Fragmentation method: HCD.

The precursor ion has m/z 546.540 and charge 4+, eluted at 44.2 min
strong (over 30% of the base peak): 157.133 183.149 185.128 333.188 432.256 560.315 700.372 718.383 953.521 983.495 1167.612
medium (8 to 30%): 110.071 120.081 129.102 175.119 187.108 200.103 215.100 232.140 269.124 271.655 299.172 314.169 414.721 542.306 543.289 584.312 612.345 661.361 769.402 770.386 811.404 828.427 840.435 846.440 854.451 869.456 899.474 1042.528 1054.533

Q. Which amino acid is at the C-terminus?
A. Arginine, symbol R.

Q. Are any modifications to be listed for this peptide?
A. None to report.

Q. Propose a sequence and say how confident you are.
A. IANVAHTFVVDVAQGTQVTGR
Confidence: 0.90

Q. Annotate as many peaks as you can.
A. 110.071 -> H immonium; 120.081 -> F immonium; 157.133 -> a2; 175.119 -> y1; 185.128 -> b2; 187.108 -> VD-CO internal; 200.103 -> AQ internal; 215.100 -> VD internal; 232.140 -> y2; 271.655 -> y5-H2O++; 299.172 -> b3; 314.169 -> VVD internal; 333.188 -> y3; 414.721 -> y8-H2O++; 432.256 -> y4; 542.306 -> y5-H2O; 543.289 -> y5-NH3; 560.315 -> y5; 584.312 -> b11++; 661.361 -> y6; 700.372 -> y7-H2O; 718.383 -> y7; 828.427 -> y8-H2O; 846.440 -> y8; 854.451 -> b8; 899.474 -> y9-H2O; 953.521 -> b9; 1167.612 -> b11

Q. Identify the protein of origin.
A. Proliferation-associated protein 2G4 (PA2G4, Q9UQ80), residues 118 to 138.

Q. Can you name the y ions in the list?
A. y1, y2, y3, y4, y5, y6, y7 and y8.